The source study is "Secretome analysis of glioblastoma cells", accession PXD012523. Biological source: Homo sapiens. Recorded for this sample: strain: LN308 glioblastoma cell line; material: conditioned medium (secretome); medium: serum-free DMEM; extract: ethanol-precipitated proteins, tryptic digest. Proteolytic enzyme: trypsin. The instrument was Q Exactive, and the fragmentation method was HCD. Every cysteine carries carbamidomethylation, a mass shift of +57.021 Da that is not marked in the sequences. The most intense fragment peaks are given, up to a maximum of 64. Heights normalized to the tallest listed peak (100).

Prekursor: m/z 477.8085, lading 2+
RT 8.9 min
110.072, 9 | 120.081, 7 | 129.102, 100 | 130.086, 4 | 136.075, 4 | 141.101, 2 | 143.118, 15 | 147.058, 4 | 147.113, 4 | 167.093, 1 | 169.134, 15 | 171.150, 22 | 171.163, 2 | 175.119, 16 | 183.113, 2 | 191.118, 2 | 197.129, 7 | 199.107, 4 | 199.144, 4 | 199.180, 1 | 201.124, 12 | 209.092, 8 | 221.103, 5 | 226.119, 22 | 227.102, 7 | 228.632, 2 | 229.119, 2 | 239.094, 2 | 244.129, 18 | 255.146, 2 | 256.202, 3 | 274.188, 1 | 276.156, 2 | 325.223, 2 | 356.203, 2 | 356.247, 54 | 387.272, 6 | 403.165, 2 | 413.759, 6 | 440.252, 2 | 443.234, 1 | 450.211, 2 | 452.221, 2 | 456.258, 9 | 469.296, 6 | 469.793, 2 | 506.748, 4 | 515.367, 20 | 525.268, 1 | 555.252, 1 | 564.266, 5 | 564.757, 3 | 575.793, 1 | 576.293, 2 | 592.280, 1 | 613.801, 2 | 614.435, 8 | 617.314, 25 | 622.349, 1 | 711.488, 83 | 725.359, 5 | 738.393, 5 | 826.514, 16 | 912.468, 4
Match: KDPVKIVR
Conf.: confident
Other contenders: -
PTMs: none | Chemical formula: C43H79N13O11 | Monoisotopic mass: 953.6022 Da | Error: +0.3 ppm | Explained intensity: 49% | Backbone bonds with an ion: 7 of 7 | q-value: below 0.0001 | Neutral mass: 953.602 Da
Fragment ions: 711.488 y6, 356.247 y6++, 226.119 b2-H2O, 515.367 y4, 244.129 b2, 826.514 y7, 175.119 y1, 169.134 int. PV-CO, 614.435 y5, 197.129 int. PV, 227.102 b2-NH3, 469.296 prec-NH3++, 387.272 y3, 413.759 y7++, 325.223 int. PVK, 440.252 b4, 274.188 y2